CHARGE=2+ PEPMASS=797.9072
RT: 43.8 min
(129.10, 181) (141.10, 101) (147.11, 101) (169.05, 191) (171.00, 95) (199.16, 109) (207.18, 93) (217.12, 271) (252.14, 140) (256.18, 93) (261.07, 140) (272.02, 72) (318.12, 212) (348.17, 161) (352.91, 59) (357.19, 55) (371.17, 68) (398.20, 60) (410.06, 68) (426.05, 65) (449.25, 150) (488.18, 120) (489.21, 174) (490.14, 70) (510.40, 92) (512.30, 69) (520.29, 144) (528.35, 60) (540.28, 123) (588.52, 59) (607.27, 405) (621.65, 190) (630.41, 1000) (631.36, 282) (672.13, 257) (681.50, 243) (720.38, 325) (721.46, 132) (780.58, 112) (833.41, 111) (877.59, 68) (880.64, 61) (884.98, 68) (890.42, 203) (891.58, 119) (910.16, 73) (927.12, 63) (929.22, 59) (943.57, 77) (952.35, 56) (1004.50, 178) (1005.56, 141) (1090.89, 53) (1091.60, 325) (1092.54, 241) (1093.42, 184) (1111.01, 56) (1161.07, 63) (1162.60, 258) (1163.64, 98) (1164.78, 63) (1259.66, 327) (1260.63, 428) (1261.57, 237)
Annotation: 147.11 = y1+ +K; 261.07 = y3+ +GG; 348.17 = y4+ +S; 449.25 = y5+ +T; 520.29 = y6+ +A; 607.27 = y7+ +S; 720.38 = y8+ +I; 833.41 = y9+ +L; 890.42 = y10+ +G; 1004.50 = y11+ +N; 1091.60 = y12+ +S; 1162.60 = y13+ +A; 1259.66 = y14+ +P; 630.41 = y14++; 129.10 = y1-H2O+; 217.12 = b2-H2O+; 318.12 = b3-H2O+; 207.18 = a2+; 721.46 = y8+ isotope; 891.58 = y10+ isotope; 1005.56 = y11+ isotope; 1092.54 = y12+ isotope; 1163.64 = y13+ isotope
Assignment: FSTPASNGLISATSGGK
Reliability: near certain, 99%
Molecular formula: C68H111N19O25
Theoretical neutral mass: 1593.7999 Da
Precursor mass error: -0.0 ppm
Share of listed intensity explained: 53%
Bond coverage: 13 of 16
Observed mass: 1593.800 Da

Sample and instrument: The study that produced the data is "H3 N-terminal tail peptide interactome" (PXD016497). The origin of the sample is Xenopus laevis. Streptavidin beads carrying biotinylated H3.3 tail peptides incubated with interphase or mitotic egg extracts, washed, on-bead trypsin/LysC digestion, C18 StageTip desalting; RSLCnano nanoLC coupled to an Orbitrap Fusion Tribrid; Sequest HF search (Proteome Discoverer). The sample: material: egg extract; extract: biotinylated H3.3 N-terminal tail peptide pull-down, streptavidin beads. Proteolytic enzyme: trypsin. Peptide fragmentation: HCD. MS2 resolution: low (0.5 m/z tolerance).